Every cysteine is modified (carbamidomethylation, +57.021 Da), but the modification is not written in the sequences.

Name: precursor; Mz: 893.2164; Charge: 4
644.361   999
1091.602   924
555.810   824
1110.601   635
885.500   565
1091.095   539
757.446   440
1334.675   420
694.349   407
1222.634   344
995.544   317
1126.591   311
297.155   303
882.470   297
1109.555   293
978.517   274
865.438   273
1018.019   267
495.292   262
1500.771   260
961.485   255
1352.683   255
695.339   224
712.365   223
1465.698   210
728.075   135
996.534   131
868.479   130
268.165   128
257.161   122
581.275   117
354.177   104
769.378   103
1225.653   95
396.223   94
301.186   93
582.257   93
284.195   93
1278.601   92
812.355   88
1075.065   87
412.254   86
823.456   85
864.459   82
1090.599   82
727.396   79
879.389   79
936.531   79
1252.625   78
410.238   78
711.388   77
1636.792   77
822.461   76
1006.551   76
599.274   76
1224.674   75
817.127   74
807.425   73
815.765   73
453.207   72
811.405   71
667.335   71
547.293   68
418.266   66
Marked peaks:
- 418.266: y_4
- 644.361: y_6
- 757.446: y_7
- 885.500: y_8
- 1110.601: y_10
- 555.810: y_10^2+
- 1224.674: y_11
- 961.485: y_18^2+
- 1018.019: y_19^2+
- 1222.634: y_23^2+
- 599.274: b_5
- 712.365: b_6
- 882.470: b_8
- 995.544: b_9
- 1126.591: b_10
- 868.479: y_8-17
- 996.534: y_9-17
- 547.293: y_10-17^2+
- 581.275: b_5-18
- 582.257: b_5-17
- 694.349: b_6-18
- 695.339: b_6-17
- 807.425: b_7-18
- 864.459: b_8-18
- 865.438: b_8-17
- 978.517: b_9-17
- 1109.555: b_10-17
- 1334.675: b_12-17
- 284.195: int. ILG
- 297.155: int. PQA
- 354.177: int. PQQ
- 410.238: int. PQAI
Putative peptide: ELQNNILGLMPQAILSSEHGSLNPQQLPETAVK
Probability correct: 0.90
Next best: none in contention
Chemical formula: C155H257N43O51S | Calculated mass: 3568.8559 Da | Cleavages seen: 13 of 32 | Protein match: Lipoprotein-releasing system transmembrane protein LolC (lolC, P0ADC5) | Organism: Escherichia coli

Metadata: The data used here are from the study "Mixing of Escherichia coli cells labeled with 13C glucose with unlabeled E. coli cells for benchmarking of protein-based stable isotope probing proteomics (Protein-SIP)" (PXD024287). Organism: Escherichia coli. Conditions of this sample: strain: K-12; material: cell pellet; medium: M9 minimal medium with glucose. Proteolytic enzyme: trypsin. Mass spectrometer Q Exactive Plus, fragmentation HCD.